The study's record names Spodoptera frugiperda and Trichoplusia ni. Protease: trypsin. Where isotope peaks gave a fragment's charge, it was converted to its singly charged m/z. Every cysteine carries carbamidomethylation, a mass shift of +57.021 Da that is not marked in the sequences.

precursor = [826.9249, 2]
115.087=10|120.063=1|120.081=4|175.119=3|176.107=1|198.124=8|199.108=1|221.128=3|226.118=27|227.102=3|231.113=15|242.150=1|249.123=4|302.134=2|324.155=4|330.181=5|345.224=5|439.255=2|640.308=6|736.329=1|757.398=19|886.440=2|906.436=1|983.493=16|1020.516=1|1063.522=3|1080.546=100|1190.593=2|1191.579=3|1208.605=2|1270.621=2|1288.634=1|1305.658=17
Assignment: FTVPQPPEPWEGIR
Confidence: high
Elemental formula: C78H113N19O21 | Bonds covered: 9 of 13 | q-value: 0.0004 | Measured neutral mass: 1651.835 Da | Residues the ladder does not order: F1-T2, P9-E11, G12-I13
Ions assigned:
- 175.119: y1
- 345.224: y3
- 757.398: y6
- 886.440: y7
- 983.493: y8
- 1080.546: y9
- 1208.605: y10
- 1305.658: y11
- 249.123: b2
- 1063.522: y9-NH3
- 1190.593: y10-H2O
- 1191.579: y10-NH3
- 1288.634: y11-NH3
- 231.113: b2-H2O
- 330.181: b3-H2O
- 221.128: a2
- 198.124: internal-PQ-CO
- 199.108: internal-PE-CO
- 226.118: internal-PQ
- 227.102: internal-PE
- 324.155: internal-PPE
- 736.329: internal-PPEPWE
- 120.081: immonium F